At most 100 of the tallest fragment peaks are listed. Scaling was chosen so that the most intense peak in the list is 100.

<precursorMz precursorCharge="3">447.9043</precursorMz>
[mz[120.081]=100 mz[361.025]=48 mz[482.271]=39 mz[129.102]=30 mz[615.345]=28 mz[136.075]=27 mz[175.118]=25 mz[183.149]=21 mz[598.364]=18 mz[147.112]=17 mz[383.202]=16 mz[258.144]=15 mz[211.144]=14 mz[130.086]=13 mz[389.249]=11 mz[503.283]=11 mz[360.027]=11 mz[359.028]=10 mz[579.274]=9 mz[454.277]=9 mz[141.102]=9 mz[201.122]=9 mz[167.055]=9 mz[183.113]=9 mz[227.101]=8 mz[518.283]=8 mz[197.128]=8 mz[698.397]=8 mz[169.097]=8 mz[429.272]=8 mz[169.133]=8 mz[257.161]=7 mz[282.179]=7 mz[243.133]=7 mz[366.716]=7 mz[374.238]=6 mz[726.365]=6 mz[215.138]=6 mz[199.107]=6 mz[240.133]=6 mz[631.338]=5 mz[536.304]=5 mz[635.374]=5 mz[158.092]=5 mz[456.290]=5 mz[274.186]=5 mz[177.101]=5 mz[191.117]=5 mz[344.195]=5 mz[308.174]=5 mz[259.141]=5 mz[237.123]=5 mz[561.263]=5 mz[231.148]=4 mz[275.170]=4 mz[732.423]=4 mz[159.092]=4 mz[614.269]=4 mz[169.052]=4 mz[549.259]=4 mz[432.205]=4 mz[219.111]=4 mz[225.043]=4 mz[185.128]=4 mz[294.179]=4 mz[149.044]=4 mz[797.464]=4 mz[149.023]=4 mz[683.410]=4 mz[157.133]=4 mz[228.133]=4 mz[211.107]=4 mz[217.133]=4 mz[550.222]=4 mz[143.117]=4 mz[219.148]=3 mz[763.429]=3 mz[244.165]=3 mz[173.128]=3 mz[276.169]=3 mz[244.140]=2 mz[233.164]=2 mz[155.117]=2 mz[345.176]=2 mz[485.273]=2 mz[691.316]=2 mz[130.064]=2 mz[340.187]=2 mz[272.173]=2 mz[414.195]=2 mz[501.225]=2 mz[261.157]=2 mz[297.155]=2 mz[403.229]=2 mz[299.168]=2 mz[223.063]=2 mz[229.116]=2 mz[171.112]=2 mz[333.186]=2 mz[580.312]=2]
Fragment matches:
- 147.11: y1
- 275.17: y2
- 374.24: y3
- 503.28: y4
- 763.43: y6
- 345.18: b3
- 432.21: b4
- 579.27: b5
- 129.10: y1-H2O
- 130.09: y1-NH3
- 257.16: y2-H2O
- 258.14: y2-NH3
- 485.27: y4-H2O
- 414.20: b4-H2O
- 561.26: b5-H2O
- 120.08: imm F
Interpretation: KTDSFFLEVQK, 0.99
Mods: none
Elemental formula: C62H96N14O19
Bond coverage: 7 of 10
Protein's organism: Mus musculus
Neutral mass: 1340.691 Da
Residues whose order the peaks leave open: K1-D3, F6-L7

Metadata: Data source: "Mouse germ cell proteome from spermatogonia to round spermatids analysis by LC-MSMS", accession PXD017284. Organism: Mus musculus. Sample conditions: material: male germ cells; fraction: fraction 3. enzyme=trypsin. Instrument = Q Exactive HF; fragmentation = HCD.